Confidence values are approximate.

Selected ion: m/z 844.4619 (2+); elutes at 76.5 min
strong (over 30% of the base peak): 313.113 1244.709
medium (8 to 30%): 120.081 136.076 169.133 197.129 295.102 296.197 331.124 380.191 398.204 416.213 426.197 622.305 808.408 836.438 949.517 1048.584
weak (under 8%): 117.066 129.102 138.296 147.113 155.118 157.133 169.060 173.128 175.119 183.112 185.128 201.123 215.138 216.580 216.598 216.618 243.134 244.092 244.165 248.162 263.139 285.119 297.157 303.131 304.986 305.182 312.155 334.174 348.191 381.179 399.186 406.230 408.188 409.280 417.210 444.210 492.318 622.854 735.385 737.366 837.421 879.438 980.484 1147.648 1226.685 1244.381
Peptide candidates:
  EGGSIPVVLTLSETTGK (0.99)
PTMs: none; Molecular formula: C73H126N18O27; Matched intensity: 61%; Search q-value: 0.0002; Stretches of unproven order: E1-G3, S12-E13, T15-G16
Identified fragments: y12 = 1244.709 | b4-H2O = 313.113 | b4 = 331.124 | y8 = 836.438 | b5-H2O = 426.197 | a5 = 416.213 | y10 = 1048.584 | int(PV) = 197.129 | y9 = 949.517 | int(PVV) = 296.197 | int(PV-CO) = 169.133 | y6 = 622.305 | int(SI) = 201.123 | y1-H2O = 129.102 | y7 = 735.385 | b3 = 244.092 | y1 = 147.113 | y12 2+ = 622.854 | b5 = 444.210 | int(IPVV) = 409.280 | y12-H2O = 1226.685 | y11 = 1147.648 | int(SI-CO) = 173.128 | b2-H2O = 169.060 | y4 = 406.230 | a4 = 303.131 | int(SI-H2O) = 183.112 | int(LT) = 215.138 | y3 = 305.182

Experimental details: Enzyme: trypsin. Instrument: Q Exactive HF-X; fragmentation: HCD.